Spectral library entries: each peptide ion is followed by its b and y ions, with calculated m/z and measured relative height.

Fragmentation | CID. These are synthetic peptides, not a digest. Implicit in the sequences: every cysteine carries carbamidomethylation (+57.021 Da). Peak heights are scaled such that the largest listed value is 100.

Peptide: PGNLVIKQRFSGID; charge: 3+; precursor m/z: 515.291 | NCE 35
247.129/1.0(y2) 269.124/5.0(b3) 382.208/8.0(b4) 411.709/2.0(y7²⁺) 425.761/2.0(b8²⁺)
475.756/6.0(y8²⁺) 481.277/11.0(b5) 503.811/13.0(b9²⁺) 532.298/5.0(y9²⁺) 538.251/1.0(y5)
577.346/8.0(b10²⁺) 581.833/12.0(y10²⁺) 594.361/5.0(b6) 620.862/6.0(b11²⁺) 638.375/7.0(y11²⁺)
649.372/22.0(b12²⁺) 694.352/3.0(y6) 695.396/22.0(y12²⁺) 705.914/100.0(b13²⁺) 722.456/2.0(b7)
723.907/50.0(y13²⁺) 822.410/7.0(y7) 950.505/3.0(y8) 1063.589/2.0(y9)

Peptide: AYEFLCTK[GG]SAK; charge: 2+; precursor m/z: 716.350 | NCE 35
218.150/1.0(y2) 235.108/13.0(b2) 305.182/16.0(y3) 364.150/16.0(b3) 404.703/2.0(y6²⁺)
461.245/6.0(y7²⁺) 511.219/17.0(b4) 534.779/10.0(y8²⁺) 547.320/15.0(y4) 599.300/33.0(y9²⁺)
624.303/20.0(b5) 648.367/30.0(y5) 680.832/10.0(y10²⁺) 784.333/8.0(b6) 808.398/100.0(y6)
885.381/4.0(b7) 921.482/56.0(y7) 1068.551/50.0(y8) 1127.519/15.0(b8) 1197.593/14.0(y9)
1214.551/5.0(b9) 1285.588/11.0(b10)

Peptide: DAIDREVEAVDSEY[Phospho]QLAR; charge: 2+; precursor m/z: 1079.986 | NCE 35
359.240/1.0(y3) 487.299/1.0(y4) 571.283/3.0(b5) 650.804/1.0(b12²⁺) 700.326/4.0(b6)
730.328/8.0(y5) 799.394/10.0(b7) 859.371/2.0(y6) 872.899/22.0(y14²⁺) 928.437/23.0(b8)
930.412/7.0(y15²⁺) 946.403/59.0(y7) 986.954/8.0(y16²⁺) 999.474/7.0(b9) 1022.473/100.0(y17²⁺)
1061.430/15.0(y8) 1098.543/17.0(b10) 1160.498/5.0(y9) 1213.570/48.0(b11) 1231.535/18.0(y10)
1300.602/1.0(b12) 1360.578/6.0(y11) 1429.644/5.0(b13) 1459.646/5.0(y12) 1588.689/1.0(y13)
1672.674/1.0(b14) 1984.854/2.0(b17)

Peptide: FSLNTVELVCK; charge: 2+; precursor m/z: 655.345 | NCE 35
235.108/15.4(b2) 307.143/56.4(y2) 348.192/2.6(b3) 406.212/33.3(y3) 462.235/20.5(b4)
519.296/41.0(y4) 538.294/30.8(y9²⁺) 563.282/17.9(b5) 581.810/7.7(y10²⁺) 648.339/100.0(y5)
662.351/5.1(b6) 747.407/74.4(y6) 791.393/7.7(b7) 848.455/61.5(y7) 904.477/7.7(b8)
962.498/82.0(y8) 1003.546/15.4(b9) 1075.582/41.0(y9) 1162.614/7.7(y10) 1163.577/15.4(b10)

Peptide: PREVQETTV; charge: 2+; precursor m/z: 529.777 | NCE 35
219.134/16.7(y2) 254.161/4.2(b2) 305.669/1.4(b5²⁺) 320.182/4.2(y3) 370.190/9.7(b6²⁺)
420.714/23.6(b7²⁺) 449.224/22.2(y4) 471.238/100.0(b8²⁺) 481.251/81.9(y8²⁺) 482.272/9.7(b4)
577.283/4.2(y5) 610.331/20.8(b5) 739.373/15.3(b6) 840.421/22.2(b7) 941.469/5.6(b8)

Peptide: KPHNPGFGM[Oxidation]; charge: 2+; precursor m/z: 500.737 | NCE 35
166.053/8.0(y1) 223.075/12.0(y2) 226.155/81.0(b2) 363.214/17.0(b3) 370.143/6.0(y3)
388.163/1.0(y7²⁺) 389.703/3.0(b7²⁺) 418.214/7.0(b8²⁺) 427.165/6.0(y4) 436.690/4.0(y8²⁺)
477.257/38.0(b4) 524.217/73.0(y5) 574.310/2.0(b5) 631.331/6.0(b6) 638.260/19.0(y6)
775.319/100.0(y7) 778.399/19.0(b7) 835.421/15.0(b8) 872.372/3.0(y8)

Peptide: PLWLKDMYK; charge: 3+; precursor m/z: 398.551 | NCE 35
147.113/8.0(y1) 211.144/25.0(b2) 278.625/3.0(y4²⁺) 310.176/11.0(y2) 319.705/2.0(b5²⁺)
342.673/5.0(y5²⁺) 377.218/18.0(b6²⁺) 441.217/23.0(y3) 442.739/8.0(b7²⁺) 492.255/77.0(y7²⁺)
510.307/35.0(b4) 524.270/4.0(b8²⁺) 548.797/100.0(y8²⁺) 556.244/50.0(y4) 638.402/3.0(b5)
684.339/14.0(y5) 753.429/1.0(b6) 797.423/11.0(y6) 884.470/2.0(b7)

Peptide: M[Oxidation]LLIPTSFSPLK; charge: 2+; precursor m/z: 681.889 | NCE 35
261.127/17.0(b2) 357.250/2.0(y3) 374.211/46.0(b3) 444.282/2.0(y4) 487.295/35.0(b4)
876.483/100.0(y8) 919.496/1.0(b8) 989.567/31.0(y9) 1006.528/1.0(b9) 1102.651/11.0(y10)
1103.581/6.0(b10)

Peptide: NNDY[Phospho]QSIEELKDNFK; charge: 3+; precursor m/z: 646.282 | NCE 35
229.093/4.0(b2) 326.177/2.0(y5²⁺) 344.120/2.0(b3) 382.719/6.0(y6²⁺) 408.224/6.0(y3)
447.240/8.0(y7²⁺) 511.761/27.0(y8²⁺) 523.251/8.0(y4) 568.303/13.0(y9²⁺) 587.150/4.0(b4)
611.819/32.0(y10²⁺) 651.346/2.0(y5) 675.849/22.0(y11²⁺) 715.208/2.0(b5) 764.430/4.0(y6)
765.311/5.0(b12²⁺) 797.363/56.0(y12²⁺) 802.240/3.0(b6) 822.333/1.0(b13²⁺) 854.877/100.0(y13²⁺)
893.473/2.0(y7) 895.867/2.0(b14²⁺) 911.898/9.0(y14²⁺) 915.324/1.0(b7) 1022.515/3.0(y8)
1044.367/1.0(b8)

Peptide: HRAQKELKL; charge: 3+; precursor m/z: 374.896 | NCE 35
132.102/15.6(y1) 147.587/3.1(b2²⁺) 247.135/3.1(b4²⁺) 260.197/9.4(y2) 294.167/6.2(b2)
311.183/18.7(b5²⁺) 315.713/6.2(y5²⁺) 432.246/62.5(b7²⁺) 493.263/15.6(b4) 496.293/100.0(b8²⁺)
502.324/6.2(y4) 621.358/3.1(b5) 750.401/6.2(b6) 863.485/9.4(b7)

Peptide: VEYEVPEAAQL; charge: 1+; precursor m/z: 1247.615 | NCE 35
392.182/1.0(b3) 521.224/2.0(b4) 620.293/6.0(b5) 628.330/100.0(y6) 727.398/9.0(y7)
846.388/4.0(b7) 856.441/2.0(y8) 917.425/27.0(b8) 988.462/49.0(b9) 1019.504/8.0(y9)
1116.521/46.0(b10)

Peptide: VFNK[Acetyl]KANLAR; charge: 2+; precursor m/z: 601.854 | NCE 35
175.119/4.0(y1) 246.156/10.0(y2) 247.144/10.0(b2) 336.711/1.0(y6²⁺) 359.240/13.0(y3)
361.187/7.0(b3) 421.764/13.0(y7²⁺) 422.737/1.0(b7²⁺) 473.283/38.0(y4) 479.279/87.0(b8²⁺)
531.293/34.0(b4) 544.320/100.0(y5) 552.320/65.0(y9²⁺) 659.388/5.0(b5) 672.415/74.0(y6)
730.425/16.0(b6) 842.521/27.0(y7) 844.468/7.0(b7) 956.564/40.0(y8) 957.552/19.0(b8)
1028.589/11.0(b9) 1103.632/1.0(y9)

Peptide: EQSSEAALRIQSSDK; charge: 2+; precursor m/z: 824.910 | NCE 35
262.140/2.0(y2) 349.172/2.0(y3) 436.204/8.0(y4) 544.807/2.0(y10²⁺) 564.262/2.0(y5)
652.844/4.0(y12²⁺) 677.346/7.0(y6) 696.360/9.0(y13²⁺) 703.289/1.0(b7) 751.858/10.0(b14²⁺)
760.389/12.0(y14²⁺) 816.373/100.0(b8) 833.448/7.0(y7) 946.532/6.0(y8) 972.474/6.0(b9)
1017.569/8.0(y9) 1085.559/6.0(b10) 1088.606/10.0(y10) 1213.617/12.0(b11) 1217.648/3.0(y11)
1300.649/4.0(b12) 1304.680/2.0(y12) 1387.681/2.0(b13) 1391.713/5.0(y13) 1502.708/8.0(b14)

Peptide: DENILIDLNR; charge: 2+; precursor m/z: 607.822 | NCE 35
245.077/7.0(b2) 289.162/13.0(y2) 359.120/24.0(b3) 402.246/33.0(y3) 472.204/43.0(b4)
485.788/11.0(y8²⁺) 517.273/52.0(y4) 550.309/10.0(y9²⁺) 585.288/46.0(b5) 630.357/76.0(y5)
698.372/34.0(b6) 743.441/100.0(y6) 813.399/24.0(b7) 856.525/16.0(y7) 926.483/13.0(b8)
970.568/12.0(y8) 1040.526/3.0(b9)